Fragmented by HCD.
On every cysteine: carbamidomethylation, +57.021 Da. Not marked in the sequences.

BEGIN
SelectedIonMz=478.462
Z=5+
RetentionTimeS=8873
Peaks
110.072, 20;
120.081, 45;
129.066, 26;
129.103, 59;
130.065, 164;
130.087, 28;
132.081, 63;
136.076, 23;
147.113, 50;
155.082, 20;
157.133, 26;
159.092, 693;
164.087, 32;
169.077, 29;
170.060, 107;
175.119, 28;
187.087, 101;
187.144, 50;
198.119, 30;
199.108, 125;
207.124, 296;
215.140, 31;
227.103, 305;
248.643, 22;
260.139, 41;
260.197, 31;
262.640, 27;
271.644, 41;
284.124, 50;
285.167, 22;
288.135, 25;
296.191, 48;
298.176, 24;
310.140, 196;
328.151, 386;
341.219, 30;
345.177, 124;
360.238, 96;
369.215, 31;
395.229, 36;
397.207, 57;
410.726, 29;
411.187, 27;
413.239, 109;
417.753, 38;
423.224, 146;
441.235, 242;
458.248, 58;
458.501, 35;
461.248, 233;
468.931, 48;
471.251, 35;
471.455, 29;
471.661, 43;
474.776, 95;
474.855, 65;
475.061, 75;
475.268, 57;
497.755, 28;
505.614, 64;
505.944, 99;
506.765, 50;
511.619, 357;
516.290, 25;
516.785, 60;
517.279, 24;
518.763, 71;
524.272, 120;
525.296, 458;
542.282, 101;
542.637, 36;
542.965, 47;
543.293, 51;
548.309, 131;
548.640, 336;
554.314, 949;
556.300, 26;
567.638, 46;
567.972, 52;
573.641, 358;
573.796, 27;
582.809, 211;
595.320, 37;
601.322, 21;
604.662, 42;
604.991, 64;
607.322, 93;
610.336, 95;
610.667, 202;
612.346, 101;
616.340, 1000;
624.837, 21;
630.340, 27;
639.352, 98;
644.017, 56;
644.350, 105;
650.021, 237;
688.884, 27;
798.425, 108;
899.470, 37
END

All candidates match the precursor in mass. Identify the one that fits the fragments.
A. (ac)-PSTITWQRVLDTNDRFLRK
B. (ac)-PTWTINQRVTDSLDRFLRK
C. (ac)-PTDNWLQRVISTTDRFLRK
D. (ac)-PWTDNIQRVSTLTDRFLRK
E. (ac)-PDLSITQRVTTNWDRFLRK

Choice A ((ac)-PSTITWQRVLDTNDRFLRK). Compare the matched b and y ions: 17 for A, 3 for B, 3 for C, 3 for D and 3 for E.

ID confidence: 99%
Fragment assignments: 616.340 y_14 3+ | 554.314 y_13 3+ | 159.092 Imm-W | 525.296 y_8 2+ | 328.151 b_3 | 227.103 b_2 | 441.235 b_4 | 650.021 y_15 3+ | 582.809 y_9 2+ | 310.140 b_3-H2O | 423.224 b_4-H2O | 199.108 a_2 | 524.272 b_5-H2O | 413.239 a_4 | 542.282 b_5 | 639.352 y_10 2+ | 360.238 y_5 2+ | 474.776 y_7 2+ | 475.061 precursor-NH3 5+ | 474.855 precursor-H2O 5+ | 516.785 y_8-NH3 2+ | 129.103 y_1-H2O | 187.144 internal-TI-CO | 506.765 b_8 2+ | 147.113 y_1 | 120.081 Imm-F | 260.139 internal-TW-CO | 417.753 y_6 2+ | 215.140 internal-TI | 497.755 b_8-H2O 2+ | 130.087 y_1-NH3 | 688.884 y_11 2+ | 630.340 y_10-H2O 2+ | 556.300 b_9 2+ | 516.290 y_8-H2O 2+ | 288.135 internal-TW | 285.167 internal-QR